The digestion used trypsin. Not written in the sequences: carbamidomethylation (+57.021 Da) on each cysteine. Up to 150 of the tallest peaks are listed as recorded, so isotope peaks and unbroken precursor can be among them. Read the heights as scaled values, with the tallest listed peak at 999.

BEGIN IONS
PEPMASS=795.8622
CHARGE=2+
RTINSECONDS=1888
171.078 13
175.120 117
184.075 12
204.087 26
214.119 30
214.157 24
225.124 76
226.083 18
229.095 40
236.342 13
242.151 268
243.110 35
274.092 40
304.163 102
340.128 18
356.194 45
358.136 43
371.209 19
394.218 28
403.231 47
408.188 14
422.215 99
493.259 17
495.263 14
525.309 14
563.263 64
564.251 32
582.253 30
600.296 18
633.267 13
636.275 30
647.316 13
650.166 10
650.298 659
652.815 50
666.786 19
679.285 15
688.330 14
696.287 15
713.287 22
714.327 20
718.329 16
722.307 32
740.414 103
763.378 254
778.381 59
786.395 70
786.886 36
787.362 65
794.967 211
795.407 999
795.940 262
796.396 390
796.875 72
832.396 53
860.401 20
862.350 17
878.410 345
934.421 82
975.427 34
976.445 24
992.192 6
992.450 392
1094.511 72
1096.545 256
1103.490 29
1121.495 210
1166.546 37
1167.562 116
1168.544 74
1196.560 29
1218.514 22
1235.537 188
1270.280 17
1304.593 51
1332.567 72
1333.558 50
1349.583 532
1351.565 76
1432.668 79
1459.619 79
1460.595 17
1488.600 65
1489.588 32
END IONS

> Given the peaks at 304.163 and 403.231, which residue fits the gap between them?
Gap 99.068: valine (V), residue mass 99.068.

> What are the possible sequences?
LQNNENN[+0.9840]ISCVER
Estimated probability: 0.98

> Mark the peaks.
175.120 y1, 214.157 a2, 225.124 b2-17, 229.095 int(NN), 242.151 b2, 243.110 int(QN), 304.163 y2, 340.128 int(NNE-18), 356.194 b3, 358.136 int(NNE), 403.231 y3, 563.263 y4, 582.253 b5-17, 633.267 y5-17, 650.298 y5, 666.786 y11-17^2+, 763.378 y6, 860.401 y7-18, 878.410 y7, 975.427 y8-17, 992.450 y8, 1103.490 y9-18, 1121.495 y9, 1218.514 y10-17, 1235.537 y10, 1332.567 y11-17, 1349.583 y11, 1459.619 y12-18